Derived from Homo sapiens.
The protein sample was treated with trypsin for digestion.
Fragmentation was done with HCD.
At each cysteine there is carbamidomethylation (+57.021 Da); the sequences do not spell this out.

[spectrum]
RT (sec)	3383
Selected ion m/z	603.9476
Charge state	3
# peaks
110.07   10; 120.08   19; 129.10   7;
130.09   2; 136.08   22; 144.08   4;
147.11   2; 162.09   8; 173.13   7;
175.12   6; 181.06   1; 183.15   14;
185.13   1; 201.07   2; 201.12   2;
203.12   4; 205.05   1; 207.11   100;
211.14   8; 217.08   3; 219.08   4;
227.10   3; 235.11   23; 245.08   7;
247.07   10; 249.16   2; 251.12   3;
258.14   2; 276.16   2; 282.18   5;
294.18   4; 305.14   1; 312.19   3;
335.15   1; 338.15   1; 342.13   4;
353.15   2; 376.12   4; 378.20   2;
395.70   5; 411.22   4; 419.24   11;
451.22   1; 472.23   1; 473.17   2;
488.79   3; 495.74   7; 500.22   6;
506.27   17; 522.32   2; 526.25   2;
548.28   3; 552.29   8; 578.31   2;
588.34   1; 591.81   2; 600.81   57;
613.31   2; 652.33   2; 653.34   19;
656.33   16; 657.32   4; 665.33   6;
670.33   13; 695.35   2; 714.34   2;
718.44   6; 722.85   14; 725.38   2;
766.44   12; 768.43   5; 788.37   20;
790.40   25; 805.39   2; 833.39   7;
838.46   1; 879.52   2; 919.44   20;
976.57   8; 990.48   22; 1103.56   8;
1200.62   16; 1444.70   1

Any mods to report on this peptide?
Yes, this peptide has deamidation on Q5.

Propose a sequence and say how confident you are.
SFMDQ[Deamidated]PLAEHFSPFR [very high]

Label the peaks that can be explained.
a2 207.11 | y10(2+) 600.81 | y6 790.40 | b2 235.11 | y8 990.48 | y13(2+) 788.37 | y7 919.44 | imm F 120.08 | y5 653.34 | y4 506.27 | y11-H2O(2+) 656.33 | y10 1200.62 | y12(2+) 722.85 | int PL-CO 183.15 | y3 419.24 | int MD 247.07 | imm H 110.07 | y9 1103.56 | int PL 211.14 | y8(2+) 495.74 | int DQ[Deamidated] 245.08 | y1 175.12 | int PLA 282.18 | y6(2+) 395.70 | int Q[Deamidated]PLA 411.22 | int DQ[Deamidated]P 342.13 | int MDQ[Deamidated] 376.12 | int MD-CO 219.08 | int PLAEH 548.28 | int Q[Deamidated]P 227.10 | int DQ[Deamidated]-CO 217.08 | int PLAEHF 695.35 | y10-H2O(2+) 591.81 | int MDQ[Deamidated]P 473.17 | y7-H2O(2+) 451.22 | y12 1444.70 | int LA 185.13 | int AEH 338.15